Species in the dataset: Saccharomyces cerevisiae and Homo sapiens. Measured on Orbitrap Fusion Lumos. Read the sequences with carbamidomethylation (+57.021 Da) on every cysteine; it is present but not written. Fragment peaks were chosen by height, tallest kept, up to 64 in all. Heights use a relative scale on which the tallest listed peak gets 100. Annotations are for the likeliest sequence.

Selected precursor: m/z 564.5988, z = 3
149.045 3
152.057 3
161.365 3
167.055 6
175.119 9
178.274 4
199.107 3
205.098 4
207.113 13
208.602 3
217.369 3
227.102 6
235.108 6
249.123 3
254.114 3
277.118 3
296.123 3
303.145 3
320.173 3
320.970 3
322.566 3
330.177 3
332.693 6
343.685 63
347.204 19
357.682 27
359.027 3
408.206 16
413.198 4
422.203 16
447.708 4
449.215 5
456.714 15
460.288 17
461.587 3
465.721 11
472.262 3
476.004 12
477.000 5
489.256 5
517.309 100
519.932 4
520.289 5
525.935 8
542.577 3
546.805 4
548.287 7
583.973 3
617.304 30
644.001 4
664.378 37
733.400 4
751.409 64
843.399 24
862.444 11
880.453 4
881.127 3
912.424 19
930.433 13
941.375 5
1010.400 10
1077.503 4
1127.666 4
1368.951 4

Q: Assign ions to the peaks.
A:
y1 +R: 175.12
y3 +TA: 347.20
y4 +L: 460.29
y5 +G: 517.31
y6 +F: 664.38
y6(2+): 332.69
y7 +S: 751.41
y8 +E: 880.45
y9(2+) +P: 489.26
b2 +YR: 320.17
b3 +E: 449.22
b4 +V: 548.29
b7 +S[Phospho]PE: 941.38
y3-NH3: 330.18
y7-H2O: 733.40
y8-H2O: 862.44
b2-NH3: 303.15
b5-H3PO4: 617.30
b6-H3PO4(2+): 357.68
b7-H3PO4: 843.40
b7-H3PO4(2+): 422.20
b8-H3PO4: 930.43
b8-H2O: 1010.40
b8-H3PO4(2+): 465.72
b9-H3PO4: 1077.50
a4: 520.29
internal PE-CO: 199.11
internal FG: 205.10
internal SF-CO: 207.11
internal PE: 227.10
internal SF: 235.11

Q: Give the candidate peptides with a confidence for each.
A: {"YREVS[Phospho]PESFGLTAR": "99%"}